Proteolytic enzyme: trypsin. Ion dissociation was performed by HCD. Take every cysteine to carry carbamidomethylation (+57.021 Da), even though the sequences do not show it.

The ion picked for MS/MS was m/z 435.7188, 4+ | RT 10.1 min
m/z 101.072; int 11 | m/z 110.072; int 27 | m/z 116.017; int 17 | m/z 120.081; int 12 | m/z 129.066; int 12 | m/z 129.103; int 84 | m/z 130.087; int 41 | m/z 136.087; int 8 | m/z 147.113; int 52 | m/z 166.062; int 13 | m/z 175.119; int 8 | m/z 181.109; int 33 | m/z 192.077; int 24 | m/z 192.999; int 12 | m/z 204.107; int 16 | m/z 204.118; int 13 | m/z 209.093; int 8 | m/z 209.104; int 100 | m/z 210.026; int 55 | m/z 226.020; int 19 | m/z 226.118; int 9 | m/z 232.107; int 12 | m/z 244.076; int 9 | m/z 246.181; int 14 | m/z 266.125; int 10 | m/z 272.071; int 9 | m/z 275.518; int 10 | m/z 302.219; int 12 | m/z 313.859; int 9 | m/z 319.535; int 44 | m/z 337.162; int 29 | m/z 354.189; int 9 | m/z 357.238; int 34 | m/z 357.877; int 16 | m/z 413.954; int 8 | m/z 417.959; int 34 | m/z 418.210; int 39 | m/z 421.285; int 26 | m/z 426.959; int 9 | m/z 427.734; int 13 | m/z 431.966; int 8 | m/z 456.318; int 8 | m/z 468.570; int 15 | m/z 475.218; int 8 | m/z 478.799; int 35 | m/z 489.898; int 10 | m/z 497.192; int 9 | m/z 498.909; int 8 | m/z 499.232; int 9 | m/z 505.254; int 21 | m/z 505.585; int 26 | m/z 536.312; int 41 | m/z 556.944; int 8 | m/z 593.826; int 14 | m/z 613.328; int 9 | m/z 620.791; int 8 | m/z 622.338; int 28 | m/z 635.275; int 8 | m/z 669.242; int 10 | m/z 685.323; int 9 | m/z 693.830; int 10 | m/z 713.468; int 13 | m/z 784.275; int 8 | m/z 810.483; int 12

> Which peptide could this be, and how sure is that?
AHQCGDDDKTRPLVK
Match confidence: very high

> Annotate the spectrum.
immonium Q (101.072) | immonium H (110.072) | y_1-H2O (129.103) | y_1-NH3 (130.087) | y_1 (147.113) | a_2 (181.109) | b_2 (209.104) | y_2 (246.181) | internal HQ (266.125) | y_8+++ (319.535) | b_3 (337.162) | y_6++ (357.238) | y_9+++ (357.877) | y_14++++ (417.959) | y_14++++ iso1 (418.210) | y_7++ (421.285) | y_4 (456.318) | y_12+++ (468.570) | y_8++ (478.799) | b_4 (497.192) | y_9++ (536.312) | y_14+++ (556.944) | y_10++ (593.826) | y_11-H2O++ (613.328) | y_11++ (622.338) | b_6 (669.242) | y_6 (713.468) | b_7 (784.275)